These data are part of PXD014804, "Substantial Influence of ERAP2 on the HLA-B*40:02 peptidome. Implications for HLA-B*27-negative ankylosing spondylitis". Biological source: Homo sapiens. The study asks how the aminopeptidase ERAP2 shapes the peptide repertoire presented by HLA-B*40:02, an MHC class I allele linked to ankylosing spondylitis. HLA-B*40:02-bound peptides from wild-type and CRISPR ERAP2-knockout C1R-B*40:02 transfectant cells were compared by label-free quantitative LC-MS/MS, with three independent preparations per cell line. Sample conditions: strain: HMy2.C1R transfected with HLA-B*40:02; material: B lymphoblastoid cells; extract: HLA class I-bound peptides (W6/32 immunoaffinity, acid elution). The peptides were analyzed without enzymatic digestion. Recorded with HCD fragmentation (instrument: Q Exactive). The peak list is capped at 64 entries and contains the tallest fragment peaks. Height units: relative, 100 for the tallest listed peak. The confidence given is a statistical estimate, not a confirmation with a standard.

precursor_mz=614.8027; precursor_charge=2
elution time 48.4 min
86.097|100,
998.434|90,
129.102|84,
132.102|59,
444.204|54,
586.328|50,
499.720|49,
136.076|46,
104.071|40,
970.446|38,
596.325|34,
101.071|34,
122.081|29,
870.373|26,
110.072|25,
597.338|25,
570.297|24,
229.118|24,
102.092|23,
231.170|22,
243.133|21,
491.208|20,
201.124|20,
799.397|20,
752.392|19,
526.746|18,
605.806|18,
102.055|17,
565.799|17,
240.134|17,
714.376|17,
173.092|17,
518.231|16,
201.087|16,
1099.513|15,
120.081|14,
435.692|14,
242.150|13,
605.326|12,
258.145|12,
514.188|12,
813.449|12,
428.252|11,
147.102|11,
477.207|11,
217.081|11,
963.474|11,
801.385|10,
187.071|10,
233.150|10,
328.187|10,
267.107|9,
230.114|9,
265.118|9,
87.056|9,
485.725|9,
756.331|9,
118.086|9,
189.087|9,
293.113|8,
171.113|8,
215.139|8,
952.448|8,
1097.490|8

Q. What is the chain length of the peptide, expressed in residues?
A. Peptide length = 10 residues.

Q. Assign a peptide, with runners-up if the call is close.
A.
#1 YERYSGNQVL | near certain, 99%

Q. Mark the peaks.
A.
  86.097 immonium L/I
  87.056 immonium N
  101.071 immonium Q
  102.055 immonium E
  132.102 y1
  136.076 immonium Y
  231.170 y2
  265.118 a2
  293.113 b2
  435.692 b7++
  491.208 b8-NH3++
  499.720 b8++
  756.331 b6
  870.373 b7
  998.434 b8

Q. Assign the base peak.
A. m/z 86.097 is immonium L/I: the immonium ion of leucine or isoleucine.

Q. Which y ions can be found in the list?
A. y1 and y2.

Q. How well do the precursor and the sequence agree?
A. Calc. m/z 614.8015, error +2.0 ppm.